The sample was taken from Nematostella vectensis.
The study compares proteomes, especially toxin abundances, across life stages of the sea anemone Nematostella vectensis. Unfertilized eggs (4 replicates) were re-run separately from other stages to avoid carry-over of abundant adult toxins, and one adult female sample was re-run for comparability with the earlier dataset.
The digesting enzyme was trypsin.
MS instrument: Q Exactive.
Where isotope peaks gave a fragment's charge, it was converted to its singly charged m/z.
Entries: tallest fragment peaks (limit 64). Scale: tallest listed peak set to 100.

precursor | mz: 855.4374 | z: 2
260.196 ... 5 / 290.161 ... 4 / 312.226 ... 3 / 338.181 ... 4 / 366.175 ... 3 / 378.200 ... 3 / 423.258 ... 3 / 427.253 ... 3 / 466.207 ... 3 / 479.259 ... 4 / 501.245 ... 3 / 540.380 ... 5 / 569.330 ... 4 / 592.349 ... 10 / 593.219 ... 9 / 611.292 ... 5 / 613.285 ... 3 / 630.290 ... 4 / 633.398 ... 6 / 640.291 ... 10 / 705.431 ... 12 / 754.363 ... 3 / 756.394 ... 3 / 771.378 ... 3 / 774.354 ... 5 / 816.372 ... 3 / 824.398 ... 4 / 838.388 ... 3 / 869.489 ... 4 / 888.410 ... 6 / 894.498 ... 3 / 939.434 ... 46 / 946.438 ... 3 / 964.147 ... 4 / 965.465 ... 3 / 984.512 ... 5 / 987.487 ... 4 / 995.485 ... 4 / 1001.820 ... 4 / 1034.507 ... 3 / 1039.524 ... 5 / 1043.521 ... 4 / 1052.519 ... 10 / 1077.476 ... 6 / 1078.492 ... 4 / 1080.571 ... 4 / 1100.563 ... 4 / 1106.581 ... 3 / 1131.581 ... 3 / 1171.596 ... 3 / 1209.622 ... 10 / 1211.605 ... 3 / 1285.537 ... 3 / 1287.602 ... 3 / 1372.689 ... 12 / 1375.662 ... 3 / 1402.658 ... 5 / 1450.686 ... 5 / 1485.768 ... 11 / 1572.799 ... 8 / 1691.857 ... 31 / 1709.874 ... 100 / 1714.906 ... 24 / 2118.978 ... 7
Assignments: 260.196: y2, 423.258: y3, 633.398: y5, 894.498: y7, 1080.571: y8, 1209.622: y9, 1372.689: y10, 1485.768: y11, 1572.799: y12, 338.181: b3, 501.245: b4, 630.290: b5, 816.372: b6, 1077.476: b8, 1287.602: b10, 1450.686: b11
Plausible peptides: {"HSLYEWFNPLYLK": "99%"}
Formula: C85H116N18O20
Explained intensity: 19%
Protein match: alpha-L-fucosidase (NEMVEDRAFT_v1g198796, A7RLD1)
Taxon: Nematostella vectensis
Specificity: one end was not made by the enzyme
Stretches of unproven order: F7-N8, P9-L10, L12-K13